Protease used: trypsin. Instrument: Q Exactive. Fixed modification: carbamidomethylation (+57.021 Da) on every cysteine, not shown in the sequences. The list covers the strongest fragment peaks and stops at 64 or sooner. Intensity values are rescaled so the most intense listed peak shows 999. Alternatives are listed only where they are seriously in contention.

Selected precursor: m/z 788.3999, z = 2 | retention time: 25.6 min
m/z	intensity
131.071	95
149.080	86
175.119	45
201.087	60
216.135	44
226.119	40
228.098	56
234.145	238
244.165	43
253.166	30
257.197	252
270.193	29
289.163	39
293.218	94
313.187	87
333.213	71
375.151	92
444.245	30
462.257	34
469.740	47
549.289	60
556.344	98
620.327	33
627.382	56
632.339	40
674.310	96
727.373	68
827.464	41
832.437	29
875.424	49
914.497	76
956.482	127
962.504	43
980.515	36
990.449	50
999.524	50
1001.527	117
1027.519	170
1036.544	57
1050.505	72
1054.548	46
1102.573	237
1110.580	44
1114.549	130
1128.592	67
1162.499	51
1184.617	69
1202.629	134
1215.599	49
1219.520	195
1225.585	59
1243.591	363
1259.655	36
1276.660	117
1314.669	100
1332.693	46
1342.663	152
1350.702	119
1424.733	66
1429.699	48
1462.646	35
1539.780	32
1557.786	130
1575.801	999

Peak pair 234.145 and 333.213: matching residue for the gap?
The gap is 99.068, which matches valine (V), residue mass 99.068.

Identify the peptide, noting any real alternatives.
LRQEAETQASEVSK
Reliability: 99%

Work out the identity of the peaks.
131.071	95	none
149.080	86	none
175.119	45	none
201.087	60	none
216.135	44	y2-H2O
226.119	40	none
228.098	56	none
234.145	238	y2
244.165	43	none
253.166	30	b2-NH3
257.197	252	none
270.193	29	b2
289.163	39	none
293.218	94	none
313.187	87	none
333.213	71	y3
375.151	92	none
444.245	30	y4-H2O
462.257	34	y4
469.740	47	b8-H2O(2+)
549.289	60	y5
556.344	98	none
620.327	33	y6
627.382	56	none
632.339	40	none
674.310	96	none
727.373	68	b6
827.464	41	none
832.437	29	none
875.424	49	none
914.497	76	none
956.482	127	b8
962.504	43	none
980.515	36	none
990.449	50	none
999.524	50	a9
1001.527	117	none
1027.519	170	b9
1036.544	57	none
1050.505	72	none
1054.548	46	none
1102.573	237	none
1110.580	44	none
1114.549	130	b10
1128.592	67	none
1162.499	51	none
1184.617	69	none
1202.629	134	none
1215.599	49	a11
1219.520	195	none
1225.585	59	b11-H2O
1243.591	363	b11
1259.655	36	none
1276.660	117	none
1314.669	100	a12
1332.693	46	none
1342.663	152	b12
1350.702	119	none
1424.733	66	none
1429.699	48	b13
1462.646	35	none
1539.780	32	none
1557.786	130	none
1575.801	999	precursor

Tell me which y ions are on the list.
y2, y3, y4, y5 and y6.

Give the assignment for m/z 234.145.
m/z 234.145 is y2: the last 2 residues (SK), charge 1+.